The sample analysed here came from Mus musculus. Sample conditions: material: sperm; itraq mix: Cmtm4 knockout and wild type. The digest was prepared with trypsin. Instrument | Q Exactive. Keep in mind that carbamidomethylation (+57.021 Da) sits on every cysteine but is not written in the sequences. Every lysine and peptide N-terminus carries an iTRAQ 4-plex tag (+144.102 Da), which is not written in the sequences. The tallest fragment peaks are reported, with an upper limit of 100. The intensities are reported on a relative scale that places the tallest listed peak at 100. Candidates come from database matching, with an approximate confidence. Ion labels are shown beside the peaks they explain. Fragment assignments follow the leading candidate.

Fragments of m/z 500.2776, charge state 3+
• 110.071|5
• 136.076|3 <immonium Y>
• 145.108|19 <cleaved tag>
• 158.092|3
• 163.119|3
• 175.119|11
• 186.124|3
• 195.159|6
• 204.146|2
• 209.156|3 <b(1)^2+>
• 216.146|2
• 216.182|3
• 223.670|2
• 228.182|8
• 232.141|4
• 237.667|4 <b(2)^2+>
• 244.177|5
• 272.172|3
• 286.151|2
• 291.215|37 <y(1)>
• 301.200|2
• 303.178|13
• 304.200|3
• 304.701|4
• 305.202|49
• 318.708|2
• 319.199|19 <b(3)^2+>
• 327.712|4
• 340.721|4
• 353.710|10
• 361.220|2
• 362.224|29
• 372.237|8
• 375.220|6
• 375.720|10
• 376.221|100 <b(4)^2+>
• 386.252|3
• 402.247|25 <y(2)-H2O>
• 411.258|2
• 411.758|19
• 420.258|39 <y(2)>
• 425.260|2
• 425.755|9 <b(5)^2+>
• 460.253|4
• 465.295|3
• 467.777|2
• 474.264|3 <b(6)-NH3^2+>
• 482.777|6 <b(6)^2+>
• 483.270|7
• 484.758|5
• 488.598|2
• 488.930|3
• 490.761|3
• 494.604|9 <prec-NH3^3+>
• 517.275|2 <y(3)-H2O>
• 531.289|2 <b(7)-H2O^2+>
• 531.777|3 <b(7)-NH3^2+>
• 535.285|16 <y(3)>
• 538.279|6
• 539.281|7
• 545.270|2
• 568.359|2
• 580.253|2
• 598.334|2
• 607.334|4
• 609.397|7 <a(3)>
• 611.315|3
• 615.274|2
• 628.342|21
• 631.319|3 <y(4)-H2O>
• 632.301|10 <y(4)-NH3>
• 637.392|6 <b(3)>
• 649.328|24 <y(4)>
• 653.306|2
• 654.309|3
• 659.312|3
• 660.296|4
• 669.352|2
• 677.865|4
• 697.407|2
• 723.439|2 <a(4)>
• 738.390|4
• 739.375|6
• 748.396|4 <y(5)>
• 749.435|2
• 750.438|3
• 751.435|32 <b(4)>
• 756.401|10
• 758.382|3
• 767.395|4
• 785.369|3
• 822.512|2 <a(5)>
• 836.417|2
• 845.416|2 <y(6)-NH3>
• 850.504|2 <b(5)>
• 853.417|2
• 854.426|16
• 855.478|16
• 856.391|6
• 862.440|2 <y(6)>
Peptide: KGYNVNDEK
Confidence: almost certain, 99%
Modified residues: only the fixed ones | Elemental formula: C57[13C]9H107N16[15N]3O20 | Calculated mass: 1497.8153 Da | Precursor mass error: -2.9 ppm | Bond coverage: 8 of 8 | Source protein: Brain acid soluble protein 1 (Basp1, Q91XV3) | Species: Mus musculus | Observed mass: 1497.811 Da | Order not fixed by the main ion series: none